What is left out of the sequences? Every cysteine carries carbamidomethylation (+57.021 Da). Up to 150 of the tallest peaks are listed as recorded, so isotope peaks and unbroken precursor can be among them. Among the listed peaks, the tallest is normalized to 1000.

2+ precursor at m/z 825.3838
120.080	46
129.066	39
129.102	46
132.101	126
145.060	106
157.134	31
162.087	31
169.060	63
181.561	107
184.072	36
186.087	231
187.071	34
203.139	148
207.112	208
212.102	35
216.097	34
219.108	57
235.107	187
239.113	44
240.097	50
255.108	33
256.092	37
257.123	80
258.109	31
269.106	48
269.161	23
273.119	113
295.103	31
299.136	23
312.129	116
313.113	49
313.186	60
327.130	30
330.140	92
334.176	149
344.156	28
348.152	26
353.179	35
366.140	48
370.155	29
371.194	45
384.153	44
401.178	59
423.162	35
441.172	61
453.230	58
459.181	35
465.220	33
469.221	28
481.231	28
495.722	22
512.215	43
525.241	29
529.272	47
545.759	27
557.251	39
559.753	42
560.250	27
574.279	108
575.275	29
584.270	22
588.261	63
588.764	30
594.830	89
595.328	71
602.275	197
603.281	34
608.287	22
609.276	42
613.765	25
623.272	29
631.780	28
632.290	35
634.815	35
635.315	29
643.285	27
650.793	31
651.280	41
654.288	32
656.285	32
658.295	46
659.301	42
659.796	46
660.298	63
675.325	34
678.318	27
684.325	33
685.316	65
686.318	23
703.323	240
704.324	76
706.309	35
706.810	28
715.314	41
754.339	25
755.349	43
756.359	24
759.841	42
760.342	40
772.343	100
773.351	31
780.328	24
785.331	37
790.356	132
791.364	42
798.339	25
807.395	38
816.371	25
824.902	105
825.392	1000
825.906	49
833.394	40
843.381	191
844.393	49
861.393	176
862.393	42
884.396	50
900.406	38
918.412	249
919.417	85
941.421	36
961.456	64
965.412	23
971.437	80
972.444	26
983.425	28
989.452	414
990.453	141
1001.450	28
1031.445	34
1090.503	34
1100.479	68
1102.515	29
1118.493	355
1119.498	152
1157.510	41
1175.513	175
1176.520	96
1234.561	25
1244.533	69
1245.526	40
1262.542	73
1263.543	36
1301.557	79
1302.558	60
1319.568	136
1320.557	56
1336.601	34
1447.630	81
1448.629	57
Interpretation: SFVMHTSAGAEGSGQAL
Conf.: near certain
Cleavages seen: 15 of 16; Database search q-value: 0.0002; Protein match: Collagen alpha-1(IV) chain (COL4A1, P02462); Protein's organism: Homo sapiens; Precursor neutral mass: 1648.753 Da
Identified fragments:
ion	m/z
b10+	989.452
b11+	1118.493
b9+	918.412
b6+	703.323
internal GQ	186.087
a2+	207.112
b5+	602.275
b8-H2O+	843.381
b2+	235.107
b8+	861.393
b12+	1175.513
b11+ M+1	1119.498
b3+	334.176
y2+	203.139
b10+ M+1	990.453
b14+	1319.568
b7+	790.356
y1+	132.101
internal SGQ	273.119
a5+	574.279
internal GS	145.060
b7-H2O+	772.343
b12+ M+1	1176.520
internal GSGQ	330.140
b9+ M+1	919.417
b15+	1447.630
internal GQA	257.123
b10-H2O+	971.437
b14-H2O+	1301.557
b6+ M+1	704.324
b13+	1262.542
b13-H2O+	1244.533
b11-H2O+	1100.479
b6-H2O+	685.316
a10+	961.456
b12++	588.261
internal EG-H2O	169.060
b14-H2O+ M+1	1302.558
y3-H2O+	313.186
b15+ M+1	1448.629
internal GAE-H2O	240.097
internal MH	269.106
imm(F)	120.080
y4-NH3+	371.194
internal HT	239.113
b8+ M+1	862.393
b11++	559.753
b7+ M+1	791.364
b16++	759.841
b12-H2O+	1157.510
b14-H2O++	651.280
b16++ M+1	760.342
b13-H2O+ M+1	1245.526
a8+	833.394
internal AG	129.066
b9-H2O+	900.406
b13+ M+1	1263.543
internal EG	187.071
a6+	675.325
internal SAG	216.097
a11+	1090.503
b5+ M+1	603.281
internal SGQ-H2O	255.108
b4+	465.220
b7-H2O+ M+1	773.351
internal GAE	258.109
b12++ M+1	588.764
internal MHT	370.155
internal VMHT	469.221
internal SGQA	344.156
b13++	631.780
b11++ M+1	560.250
b10-H2O+ M+1	972.444
precursor-H2O++	816.371
b6-H2O+ M+1	686.318
b5-H2O+	584.270

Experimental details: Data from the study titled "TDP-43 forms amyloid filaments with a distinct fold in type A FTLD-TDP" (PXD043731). Sample organism: Homo sapiens. Sarkosyl-insoluble, pronase-treated TDP-43 filaments dissolved in HFIP, reduced, alkylated, chymotrypsin-digested, STAGE-tip fractionated; nanoLC C18 (HSS T3) on Orbitrap Eclipse, DDA HCD MS2. The proteins were cleaved with chymotrypsin. The peptide ions were fragmented by HCD; the mass spectrometer was Orbitrap Eclipse.